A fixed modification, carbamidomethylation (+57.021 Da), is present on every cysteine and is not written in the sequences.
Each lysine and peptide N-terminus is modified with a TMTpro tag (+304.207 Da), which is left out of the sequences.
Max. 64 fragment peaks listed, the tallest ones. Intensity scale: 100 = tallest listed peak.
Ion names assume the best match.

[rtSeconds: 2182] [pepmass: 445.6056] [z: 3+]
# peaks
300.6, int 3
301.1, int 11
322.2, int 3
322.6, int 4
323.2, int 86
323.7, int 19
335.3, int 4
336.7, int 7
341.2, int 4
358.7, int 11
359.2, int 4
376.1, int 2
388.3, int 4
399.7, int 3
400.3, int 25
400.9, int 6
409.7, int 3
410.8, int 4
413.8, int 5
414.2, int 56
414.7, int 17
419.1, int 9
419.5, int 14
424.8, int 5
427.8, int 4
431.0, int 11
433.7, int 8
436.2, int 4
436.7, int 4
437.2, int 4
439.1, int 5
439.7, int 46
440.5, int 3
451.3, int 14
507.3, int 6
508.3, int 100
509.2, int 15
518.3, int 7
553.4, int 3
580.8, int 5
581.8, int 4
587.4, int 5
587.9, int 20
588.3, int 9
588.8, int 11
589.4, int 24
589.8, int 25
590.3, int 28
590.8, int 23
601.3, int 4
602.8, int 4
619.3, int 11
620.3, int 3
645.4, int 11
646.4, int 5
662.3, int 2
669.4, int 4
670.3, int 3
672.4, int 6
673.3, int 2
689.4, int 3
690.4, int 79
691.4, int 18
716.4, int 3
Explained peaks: 323.2 = y(3)(2+), 358.7 = y(4)(2+), 400.3 = y(5)-H2O(2+), 414.2 = b(5)(2+), 439.7 = p-H2O(3+), 451.3 = y(1), 508.3 = y(2), 509.2 = y(2) 13C, 518.3 = b(2), 601.3 = b(3)-H2O, 619.3 = b(3), 620.3 = b(3) 13C, 645.4 = y(3), 646.4 = y(3) 13C, 690.4 = b(4), 691.4 = b(4) 13C, 716.4 = y(4)
Candidate peptides:
1. NVTAHGK 99%
Modified residues: only the fixed ones | Formula: C46[13C]14H101N13[15N]4O16 | Cleavages seen: 5 of 6 | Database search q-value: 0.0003 | Neutral mass: 1333.795 Da | Order taken from the database: N1-V2

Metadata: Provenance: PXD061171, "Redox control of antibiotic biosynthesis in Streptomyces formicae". Biological source: Streptomyces formicae. Sample details: material: whole-cell biomass; medium: SFM agar; time: 5 days growth. Digestion protease: trypsin. Run on Orbitrap Eclipse, fragmented with CID. Fragment masses are of low resolution, good to about 0.5 m/z.